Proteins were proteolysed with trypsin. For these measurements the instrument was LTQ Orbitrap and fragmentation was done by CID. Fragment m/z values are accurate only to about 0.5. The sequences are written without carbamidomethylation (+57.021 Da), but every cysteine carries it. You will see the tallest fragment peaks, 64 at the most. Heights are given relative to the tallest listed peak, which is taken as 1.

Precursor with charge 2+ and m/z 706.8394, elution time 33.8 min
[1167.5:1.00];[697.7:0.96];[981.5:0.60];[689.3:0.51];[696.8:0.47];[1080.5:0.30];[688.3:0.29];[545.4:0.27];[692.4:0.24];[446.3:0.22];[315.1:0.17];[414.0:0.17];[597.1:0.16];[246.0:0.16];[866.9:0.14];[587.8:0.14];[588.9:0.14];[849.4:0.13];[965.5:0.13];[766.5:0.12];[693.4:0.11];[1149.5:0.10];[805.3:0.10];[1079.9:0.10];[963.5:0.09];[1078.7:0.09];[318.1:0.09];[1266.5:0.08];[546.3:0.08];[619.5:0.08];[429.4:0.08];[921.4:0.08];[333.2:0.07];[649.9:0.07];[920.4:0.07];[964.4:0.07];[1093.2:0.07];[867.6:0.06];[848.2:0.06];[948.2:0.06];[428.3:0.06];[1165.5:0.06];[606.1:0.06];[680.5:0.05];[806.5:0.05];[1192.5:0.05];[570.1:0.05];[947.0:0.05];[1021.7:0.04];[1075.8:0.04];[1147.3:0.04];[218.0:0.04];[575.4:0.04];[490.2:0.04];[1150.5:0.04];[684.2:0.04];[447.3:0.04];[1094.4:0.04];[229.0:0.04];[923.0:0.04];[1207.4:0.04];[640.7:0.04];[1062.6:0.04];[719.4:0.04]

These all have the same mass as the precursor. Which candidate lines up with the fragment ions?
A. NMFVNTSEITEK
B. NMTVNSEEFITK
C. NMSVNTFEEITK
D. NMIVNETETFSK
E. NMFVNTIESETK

C. The number of matched b and y ions is 9 for A, 7 for B, 14 for C, 4 for D and 7 for E.

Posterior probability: 0.99
Fragment annotation: 229.0 b2-NH3 | 246.0 b2 | 315.1 b3-H2O | 333.2 b3 | 414.0 b4-H2O | 490.2 y4 | 649.9 y11^2 | 697.7 precursor-H2O^2 | 766.5 y6 | 849.4 y7-H2O | 867.6 y7 | 963.5 y8-H2O | 981.5 y8 | 1062.6 y9-H2O | 1080.5 y9 | 1149.5 y10-H2O | 1165.5 b10 | 1167.5 y10 | 1266.5 b11